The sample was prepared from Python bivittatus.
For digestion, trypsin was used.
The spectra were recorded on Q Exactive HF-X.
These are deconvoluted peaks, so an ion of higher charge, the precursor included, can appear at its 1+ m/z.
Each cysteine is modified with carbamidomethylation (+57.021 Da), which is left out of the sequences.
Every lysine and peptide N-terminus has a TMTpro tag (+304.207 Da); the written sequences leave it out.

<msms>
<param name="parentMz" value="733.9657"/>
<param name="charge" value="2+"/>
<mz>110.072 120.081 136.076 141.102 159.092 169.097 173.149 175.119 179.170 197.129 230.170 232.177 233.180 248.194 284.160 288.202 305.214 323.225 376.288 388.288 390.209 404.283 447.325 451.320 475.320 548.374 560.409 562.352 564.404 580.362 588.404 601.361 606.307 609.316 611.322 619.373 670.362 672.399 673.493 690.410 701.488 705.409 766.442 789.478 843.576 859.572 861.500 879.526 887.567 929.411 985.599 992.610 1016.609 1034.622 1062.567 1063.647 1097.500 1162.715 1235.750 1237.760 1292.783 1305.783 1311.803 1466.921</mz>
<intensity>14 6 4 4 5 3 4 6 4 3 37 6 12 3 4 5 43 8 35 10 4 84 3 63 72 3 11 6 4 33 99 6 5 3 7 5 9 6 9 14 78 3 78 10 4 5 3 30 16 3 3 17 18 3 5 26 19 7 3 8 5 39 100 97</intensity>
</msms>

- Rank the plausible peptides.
  1. VALIWEK 99%

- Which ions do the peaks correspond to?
  - immonium W, 159.092
- whole tag, 305.214
- a1+, 376.288
- b1+, 404.283
- a2+, 447.325
- y1+, 451.320
- b2+, 475.320
- a3+, 560.409
- y2-H2O+, 562.352
- y2+, 580.362
- b3+, 588.404
- a4+, 673.493
- b4+, 701.488
- y3+, 766.442
- a5+, 859.572
- y4+, 879.526
- b5+, 887.567
- y5+, 992.610
- b6+, 1016.609
- y6+, 1063.647
- p+, 1466.921